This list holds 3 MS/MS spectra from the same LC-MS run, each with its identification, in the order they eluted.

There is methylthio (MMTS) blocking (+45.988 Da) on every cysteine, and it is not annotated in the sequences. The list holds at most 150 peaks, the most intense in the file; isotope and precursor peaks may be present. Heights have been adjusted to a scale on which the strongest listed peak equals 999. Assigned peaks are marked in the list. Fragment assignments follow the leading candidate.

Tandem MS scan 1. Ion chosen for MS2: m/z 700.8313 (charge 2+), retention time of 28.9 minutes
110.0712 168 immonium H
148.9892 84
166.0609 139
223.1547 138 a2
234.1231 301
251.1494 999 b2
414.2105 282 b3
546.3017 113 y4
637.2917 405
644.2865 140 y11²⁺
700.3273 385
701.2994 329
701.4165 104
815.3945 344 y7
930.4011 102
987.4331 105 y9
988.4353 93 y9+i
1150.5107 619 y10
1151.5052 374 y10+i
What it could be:
1. LHYGDGPDENRK (90%)
Precursor error: +0.0 ppm
Matched intensity: 65%
Bond coverage: 5 of 11

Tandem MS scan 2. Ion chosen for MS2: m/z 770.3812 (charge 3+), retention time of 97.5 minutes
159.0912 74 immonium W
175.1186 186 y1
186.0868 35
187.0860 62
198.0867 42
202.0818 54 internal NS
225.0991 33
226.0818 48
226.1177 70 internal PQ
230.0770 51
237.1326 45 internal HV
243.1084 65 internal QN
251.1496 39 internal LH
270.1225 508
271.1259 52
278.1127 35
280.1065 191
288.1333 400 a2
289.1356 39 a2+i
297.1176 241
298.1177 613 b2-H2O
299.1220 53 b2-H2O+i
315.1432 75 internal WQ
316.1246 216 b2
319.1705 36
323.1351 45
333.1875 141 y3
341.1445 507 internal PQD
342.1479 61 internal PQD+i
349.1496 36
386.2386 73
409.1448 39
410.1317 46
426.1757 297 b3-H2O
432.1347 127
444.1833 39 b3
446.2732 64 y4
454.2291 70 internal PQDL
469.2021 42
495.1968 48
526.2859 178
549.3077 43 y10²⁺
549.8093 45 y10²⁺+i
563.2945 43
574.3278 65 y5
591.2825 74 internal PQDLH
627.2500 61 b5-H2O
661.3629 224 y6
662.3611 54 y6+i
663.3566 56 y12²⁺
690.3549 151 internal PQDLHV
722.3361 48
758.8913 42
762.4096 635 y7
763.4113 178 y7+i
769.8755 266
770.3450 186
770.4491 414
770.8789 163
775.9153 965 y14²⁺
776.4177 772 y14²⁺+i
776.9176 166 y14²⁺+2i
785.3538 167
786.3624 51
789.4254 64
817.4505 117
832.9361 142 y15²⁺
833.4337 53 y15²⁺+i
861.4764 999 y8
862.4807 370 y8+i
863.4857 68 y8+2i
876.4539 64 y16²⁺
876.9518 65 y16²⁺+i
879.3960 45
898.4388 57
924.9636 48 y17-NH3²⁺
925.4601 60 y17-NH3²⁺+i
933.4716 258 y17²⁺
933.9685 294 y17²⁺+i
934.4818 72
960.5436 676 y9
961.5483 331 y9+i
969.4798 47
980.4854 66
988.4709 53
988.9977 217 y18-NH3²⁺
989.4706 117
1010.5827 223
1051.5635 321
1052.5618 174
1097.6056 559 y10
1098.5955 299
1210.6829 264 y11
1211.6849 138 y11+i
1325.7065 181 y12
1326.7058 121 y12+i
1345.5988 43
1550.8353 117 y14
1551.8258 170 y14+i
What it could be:
1. EWQNSNPQDLHVVTSQISAR (99%)
Precursor error: +0.9 ppm
Matched intensity: 70%
Bond coverage: 16 of 19

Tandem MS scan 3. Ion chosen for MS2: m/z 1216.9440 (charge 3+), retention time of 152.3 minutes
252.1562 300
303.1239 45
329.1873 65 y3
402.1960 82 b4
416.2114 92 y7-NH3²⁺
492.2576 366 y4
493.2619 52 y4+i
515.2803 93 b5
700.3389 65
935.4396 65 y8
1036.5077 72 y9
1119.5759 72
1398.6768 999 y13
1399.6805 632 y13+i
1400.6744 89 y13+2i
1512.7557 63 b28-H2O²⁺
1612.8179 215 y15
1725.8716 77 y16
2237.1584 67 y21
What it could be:
1. VSTNILNSYQYEPTAIEITLPGAHTSIQDYPGR (90%)
Precursor error: -0.2 ppm
Matched intensity: 86%
Bond coverage: 10 of 32

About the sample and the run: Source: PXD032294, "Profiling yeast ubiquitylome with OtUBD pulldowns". Source species: Saccharomyces cerevisiae. Experimental condition: material: whole cell lysate, affinity pulldown eluate; medium: YPD; time: mid-exponential phase. Peptides were generated by digestion with trypsin. Acquisition was done on Q Exactive.